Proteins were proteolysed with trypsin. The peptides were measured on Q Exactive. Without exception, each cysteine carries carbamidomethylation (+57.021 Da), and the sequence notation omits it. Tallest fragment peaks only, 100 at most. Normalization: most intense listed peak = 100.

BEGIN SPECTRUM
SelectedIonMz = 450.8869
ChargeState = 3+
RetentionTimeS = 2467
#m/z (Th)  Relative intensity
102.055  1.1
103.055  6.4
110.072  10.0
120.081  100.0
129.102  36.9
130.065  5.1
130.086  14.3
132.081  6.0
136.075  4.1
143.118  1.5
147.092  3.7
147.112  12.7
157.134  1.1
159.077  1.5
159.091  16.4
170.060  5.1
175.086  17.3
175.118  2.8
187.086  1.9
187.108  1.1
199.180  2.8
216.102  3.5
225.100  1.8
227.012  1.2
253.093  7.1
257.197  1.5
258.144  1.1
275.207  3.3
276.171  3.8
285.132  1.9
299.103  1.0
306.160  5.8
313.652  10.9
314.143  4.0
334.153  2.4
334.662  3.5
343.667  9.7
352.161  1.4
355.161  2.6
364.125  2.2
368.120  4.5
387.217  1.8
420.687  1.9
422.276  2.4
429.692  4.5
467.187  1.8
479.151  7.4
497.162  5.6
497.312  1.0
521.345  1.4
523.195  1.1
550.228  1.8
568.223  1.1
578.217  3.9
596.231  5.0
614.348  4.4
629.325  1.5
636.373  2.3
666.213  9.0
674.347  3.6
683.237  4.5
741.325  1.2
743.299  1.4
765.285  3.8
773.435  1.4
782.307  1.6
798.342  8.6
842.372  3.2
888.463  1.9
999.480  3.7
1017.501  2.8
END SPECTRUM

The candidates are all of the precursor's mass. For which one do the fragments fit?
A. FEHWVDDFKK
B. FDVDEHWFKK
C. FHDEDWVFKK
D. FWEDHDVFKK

D. Count of matched b and y ions: 3 for A, 4 for B, 5 for C and 11 for D.

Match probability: 99%
Assignments: 120.081 is imm F | 129.102 is y1-H2O | 159.091 is imm W | 130.086 is y1-NH3 | 147.112 is y1 | 110.072 is imm H | 253.093 is int DH | 306.160 is a2 | 497.162 is int EDHD | 368.120 is int DHD | 578.217 is b4 | 276.171 is int FK | 999.480 is y8-H2O | 275.207 is y2 | 1017.501 is y8 | 422.276 is y3 | 334.153 is b2 | 636.373 is y5 | 888.463 is y7 | 550.228 is a4 | 467.187 is int DHDV | 225.100 is int DH-CO | 387.217 is y6(2+) | 257.197 is y2-H2O | 352.161 is int HDV | 521.345 is y4 | 773.435 is y6 | 102.055 is imm E